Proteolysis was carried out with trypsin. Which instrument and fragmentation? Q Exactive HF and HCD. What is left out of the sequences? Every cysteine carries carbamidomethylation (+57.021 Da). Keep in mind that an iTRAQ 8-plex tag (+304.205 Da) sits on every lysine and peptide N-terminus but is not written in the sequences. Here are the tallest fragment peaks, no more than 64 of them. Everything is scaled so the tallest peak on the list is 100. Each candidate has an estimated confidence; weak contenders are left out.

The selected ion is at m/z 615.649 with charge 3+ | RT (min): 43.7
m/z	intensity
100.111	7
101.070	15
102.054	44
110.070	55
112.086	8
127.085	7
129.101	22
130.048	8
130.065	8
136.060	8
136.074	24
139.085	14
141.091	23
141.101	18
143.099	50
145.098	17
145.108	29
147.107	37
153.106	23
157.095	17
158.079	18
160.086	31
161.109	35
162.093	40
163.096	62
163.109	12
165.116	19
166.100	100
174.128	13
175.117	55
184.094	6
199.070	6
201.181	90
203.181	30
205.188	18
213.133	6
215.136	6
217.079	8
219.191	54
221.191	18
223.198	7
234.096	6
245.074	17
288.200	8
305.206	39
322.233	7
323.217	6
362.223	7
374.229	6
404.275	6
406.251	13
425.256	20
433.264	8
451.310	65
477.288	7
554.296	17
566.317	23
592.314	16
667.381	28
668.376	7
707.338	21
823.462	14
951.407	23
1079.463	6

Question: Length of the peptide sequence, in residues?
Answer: It has 14 residues.

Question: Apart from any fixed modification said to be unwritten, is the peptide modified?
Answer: Nope.

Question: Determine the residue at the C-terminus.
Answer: That is arginine (R).

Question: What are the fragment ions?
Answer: immonium E 102.054, immonium H 110.070, immonium R-NH3 112.086, y1 175.117, y3 2+ 213.133, y2 288.200, whole tag 305.206, b1 406.251, y3 425.256, b2 477.288, y4 554.296, b3 592.314, y5 667.381, b4 707.338, y7 823.462, b6 951.407, b8 1079.463

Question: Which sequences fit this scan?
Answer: TADDEDAGVLEHLR
How sure: very high

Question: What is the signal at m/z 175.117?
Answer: You are looking at y1 at m/z 175.117, which corresponds to the last residue (R), charge 1+.